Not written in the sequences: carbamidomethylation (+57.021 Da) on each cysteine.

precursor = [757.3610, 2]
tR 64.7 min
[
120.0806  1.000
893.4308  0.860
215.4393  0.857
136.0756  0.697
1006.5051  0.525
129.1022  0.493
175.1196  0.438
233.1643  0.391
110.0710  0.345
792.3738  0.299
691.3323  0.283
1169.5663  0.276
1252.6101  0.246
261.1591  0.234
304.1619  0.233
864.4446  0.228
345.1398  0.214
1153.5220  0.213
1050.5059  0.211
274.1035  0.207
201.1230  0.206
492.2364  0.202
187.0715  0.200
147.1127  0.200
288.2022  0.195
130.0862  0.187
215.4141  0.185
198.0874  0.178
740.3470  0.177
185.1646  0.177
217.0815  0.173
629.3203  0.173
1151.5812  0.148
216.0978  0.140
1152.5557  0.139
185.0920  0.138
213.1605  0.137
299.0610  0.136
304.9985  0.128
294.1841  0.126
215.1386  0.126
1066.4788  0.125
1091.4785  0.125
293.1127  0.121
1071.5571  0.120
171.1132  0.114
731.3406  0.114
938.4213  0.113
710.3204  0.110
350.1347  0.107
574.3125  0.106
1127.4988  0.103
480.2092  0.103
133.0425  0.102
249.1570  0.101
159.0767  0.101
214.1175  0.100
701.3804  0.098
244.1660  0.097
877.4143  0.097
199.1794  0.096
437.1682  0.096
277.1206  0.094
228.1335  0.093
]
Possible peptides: {"ASGEYLTTAQWMR": 0.99}
PTMs: none | Formula: C66H100N18O21S | Theoretical neutral mass: 1512.7031 Da | Share of listed intensity explained: 35% | Bond coverage: 9 of 12 | Order not fixed by the main ion series: A1-S2, A9-Q10, W11-M12
Matched peaks: 136.08 is immonium Y, 159.08 is b2+, 175.12 is y1+, 198.09 is b3-H2O+, 216.10 is b3+, 274.10 is int. SGE, 345.14 is b4+, 350.13 is int. GEY, 437.17 is int. SGEY, 492.24 is y3+, 691.33 is y5+, 792.37 is y6+, 893.43 is y7+, 1006.51 is y8+, 1151.58 is y9-H2O+, 1152.56 is y9-NH3+, 1169.57 is y9+

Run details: Protease used: trypsin. MS2 spectra: HCD, acquired on Q Exactive HF-X.